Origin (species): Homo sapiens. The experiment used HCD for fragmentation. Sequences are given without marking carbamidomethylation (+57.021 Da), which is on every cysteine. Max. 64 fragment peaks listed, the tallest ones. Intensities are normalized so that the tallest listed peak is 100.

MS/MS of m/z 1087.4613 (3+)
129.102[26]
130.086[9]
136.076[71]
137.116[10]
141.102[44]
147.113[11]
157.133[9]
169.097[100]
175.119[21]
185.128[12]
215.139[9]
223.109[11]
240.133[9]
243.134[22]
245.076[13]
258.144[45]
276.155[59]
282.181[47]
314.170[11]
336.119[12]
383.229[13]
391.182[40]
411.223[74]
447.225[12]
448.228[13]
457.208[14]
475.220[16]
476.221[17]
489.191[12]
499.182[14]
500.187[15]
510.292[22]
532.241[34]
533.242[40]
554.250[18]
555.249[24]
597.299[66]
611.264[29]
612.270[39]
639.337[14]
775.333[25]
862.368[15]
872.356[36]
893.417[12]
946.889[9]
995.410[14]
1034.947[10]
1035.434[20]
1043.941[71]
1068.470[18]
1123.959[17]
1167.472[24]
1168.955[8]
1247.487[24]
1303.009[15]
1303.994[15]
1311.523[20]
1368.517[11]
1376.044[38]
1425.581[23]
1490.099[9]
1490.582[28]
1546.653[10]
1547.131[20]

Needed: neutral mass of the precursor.
From (m/z − 1.00728) × 3 we get 3259.362 Da.

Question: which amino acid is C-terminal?
The residue is arginine (R).

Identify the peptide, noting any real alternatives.
1. PALEVEQCSCPPGYRGPSCQDCDTGYTR, probability 0.99

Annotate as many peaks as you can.
136.076	imm Y
141.102	a2
157.133	int AL-28
169.097	b2
175.119	y1
185.128	int AL
215.139	int LE-28
243.134	int LE
282.181	b3
314.170	int ALE
383.229	a4
411.223	b4
510.292	b5
597.299	y5
639.337	b6
872.356	y7
946.889	y16^2
995.410	y17^2
1034.947	y18-18^2
1035.434	y18-17^2
1043.941	y18^2
1123.959	y19^2
1167.472	y20^2
1247.487	y21^2
1303.009	y22-17^2
1311.523	y22^2
1376.044	y23^2
1425.581	y24^2
1490.099	y25^2
1546.653	y26^2

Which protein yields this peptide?
Basement membrane-specific heparan sulfate proteoglycan core protein (HSPG2, P98160), residues 1119 to 1146.

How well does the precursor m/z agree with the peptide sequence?
The calculated m/z equals 1087.4548; accordingly, the error equals +5.9 ppm.

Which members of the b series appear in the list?
b2, b3, b4, b5 and b6.

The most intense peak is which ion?
mz=169.097; ion=b2; description=the first 2 residues (PA), charge 1+